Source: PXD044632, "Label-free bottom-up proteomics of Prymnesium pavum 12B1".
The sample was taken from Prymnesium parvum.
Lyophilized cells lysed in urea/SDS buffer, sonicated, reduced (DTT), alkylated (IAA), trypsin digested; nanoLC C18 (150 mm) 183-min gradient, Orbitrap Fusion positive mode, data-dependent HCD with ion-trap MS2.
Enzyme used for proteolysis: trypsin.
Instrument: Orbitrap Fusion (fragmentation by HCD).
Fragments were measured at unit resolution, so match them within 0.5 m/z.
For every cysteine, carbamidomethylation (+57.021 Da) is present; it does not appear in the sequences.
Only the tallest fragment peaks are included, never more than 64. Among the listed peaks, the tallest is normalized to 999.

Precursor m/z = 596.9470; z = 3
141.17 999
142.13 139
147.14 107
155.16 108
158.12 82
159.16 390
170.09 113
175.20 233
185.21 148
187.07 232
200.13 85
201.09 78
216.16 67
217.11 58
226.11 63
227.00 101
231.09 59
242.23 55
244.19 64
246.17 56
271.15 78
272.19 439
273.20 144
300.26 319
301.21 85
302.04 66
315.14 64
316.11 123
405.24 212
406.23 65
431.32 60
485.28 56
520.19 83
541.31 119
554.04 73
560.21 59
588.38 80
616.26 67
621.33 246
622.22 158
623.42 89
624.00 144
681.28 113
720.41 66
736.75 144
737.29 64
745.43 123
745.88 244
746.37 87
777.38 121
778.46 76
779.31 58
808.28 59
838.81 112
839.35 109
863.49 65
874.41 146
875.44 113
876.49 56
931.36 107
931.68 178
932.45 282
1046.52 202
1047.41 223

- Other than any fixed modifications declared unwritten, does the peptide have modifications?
  No.

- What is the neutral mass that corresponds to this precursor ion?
  1787.819 Da, which is the difference m/z − 1.00728 multiplied by 3.

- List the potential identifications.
  #1 LWEDAKDGPGVTDTER: 99%

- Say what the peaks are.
  a(2) at 272.19; Imm-W at 159.16; b(2) at 300.26; y(5) at 621.33; y(1) at 175.20; y(3) at 405.24; y(10) at 1046.52; y(8) at 874.41; y(14)(2+) at 745.43; y(7) at 777.38; y(13)(2+) at 681.28; y(15)(2+) at 838.81; y(9) at 931.36; y(4) at 520.19; y(1)-NH3 at 158.12; y(7) 13C at 778.46; y(6) at 720.41; y(3) 13C at 406.23

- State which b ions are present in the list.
  b2.

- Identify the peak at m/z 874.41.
  That peak, m/z 874.41, is y(8): the last 8 residues (PGVTDTER), charge 1+.

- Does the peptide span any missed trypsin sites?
  The number of missed sites is 1: after K6.